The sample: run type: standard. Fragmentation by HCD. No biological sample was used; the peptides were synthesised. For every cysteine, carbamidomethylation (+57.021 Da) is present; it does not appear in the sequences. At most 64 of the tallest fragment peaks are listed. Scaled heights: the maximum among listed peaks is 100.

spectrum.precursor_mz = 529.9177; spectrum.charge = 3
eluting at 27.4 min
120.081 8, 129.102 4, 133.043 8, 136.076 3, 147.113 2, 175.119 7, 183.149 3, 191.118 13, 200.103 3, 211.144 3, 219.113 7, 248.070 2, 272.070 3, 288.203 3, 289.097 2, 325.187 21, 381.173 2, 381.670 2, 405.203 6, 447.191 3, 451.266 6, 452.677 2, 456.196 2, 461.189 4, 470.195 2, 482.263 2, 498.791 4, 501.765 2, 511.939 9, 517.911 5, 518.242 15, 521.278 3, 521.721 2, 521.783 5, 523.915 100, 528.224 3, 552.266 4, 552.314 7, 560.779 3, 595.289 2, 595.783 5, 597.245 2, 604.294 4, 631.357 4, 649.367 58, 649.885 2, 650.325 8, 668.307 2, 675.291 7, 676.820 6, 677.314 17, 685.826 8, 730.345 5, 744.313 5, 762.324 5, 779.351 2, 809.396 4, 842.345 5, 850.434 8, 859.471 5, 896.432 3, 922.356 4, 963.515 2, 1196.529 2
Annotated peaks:
y1 +R: 175.119
y2 +L: 288.203
y3 +Y: 451.266
y4 +T: 552.314
y5 +P: 649.367
y5²⁺: 325.187
y6 +C: 809.396
y6²⁺: 405.203
y7 +S: 896.432
y11²⁺: 650.325
y12²⁺ +C: 730.345
b2 +QC: 289.097
b7: 779.351
b8²⁺ +C: 470.195
y5-H2O: 631.357
b2-NH3: 272.070
b5-NH3: 528.224
b6-NH3: 675.291
b7-NH3: 762.324
b7-H2O²⁺: 381.173
b8-NH3: 922.356
b8-H2O²⁺: 461.189
precursor-H2O³⁺: 523.915
int. AF-CO: 191.118
int. AF: 219.113
int. SC: 248.070
F immonium: 120.081
C(cam) immonium: 133.043
Y immonium: 136.076
Leading candidate: QCGKAFSCPTYLR (confident, 99%)
Molecular formula: C68H106N20O20S2 | Calculated mass: 1586.7334 Da | Matched intensity: 67% | Backbone bonds with an ion: 9 of 12